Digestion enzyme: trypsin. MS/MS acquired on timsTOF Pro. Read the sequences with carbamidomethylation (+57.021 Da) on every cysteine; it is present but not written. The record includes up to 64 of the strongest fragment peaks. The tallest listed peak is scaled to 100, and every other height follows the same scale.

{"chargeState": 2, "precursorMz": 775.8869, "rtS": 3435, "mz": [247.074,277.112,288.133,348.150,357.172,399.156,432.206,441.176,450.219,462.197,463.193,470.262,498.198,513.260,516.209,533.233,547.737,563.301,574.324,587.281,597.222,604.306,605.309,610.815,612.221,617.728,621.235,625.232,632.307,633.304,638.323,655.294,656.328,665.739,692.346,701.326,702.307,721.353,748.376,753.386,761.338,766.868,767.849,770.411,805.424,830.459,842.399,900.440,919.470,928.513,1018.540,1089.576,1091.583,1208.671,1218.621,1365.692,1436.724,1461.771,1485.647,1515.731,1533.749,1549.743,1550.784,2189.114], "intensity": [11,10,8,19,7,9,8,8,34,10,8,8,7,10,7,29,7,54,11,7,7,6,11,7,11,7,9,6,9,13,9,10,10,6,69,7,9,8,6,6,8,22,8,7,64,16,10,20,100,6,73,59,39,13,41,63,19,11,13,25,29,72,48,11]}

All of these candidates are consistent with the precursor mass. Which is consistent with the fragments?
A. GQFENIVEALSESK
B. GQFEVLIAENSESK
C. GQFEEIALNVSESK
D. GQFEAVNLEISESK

Chosen: D (GQFEAVNLEISESK). For the b and y ions, the match counts are 6 for A, 5 for B, 5 for C and 12 for D.

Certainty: very strong
Peak annotations: 919.470 y8; 1018.540 y9; 692.346 y6; 805.424 y7; 1365.692 y12; 1089.576 y10; 563.301 y5; 1218.621 y11; 450.219 y4; 533.233 b5; 462.197 b4; 842.399 b8-NH3; 632.307 b6; 432.206 y4-H2O; 470.262 internal-NLEI; 516.209 b5-NH3; 604.306 a6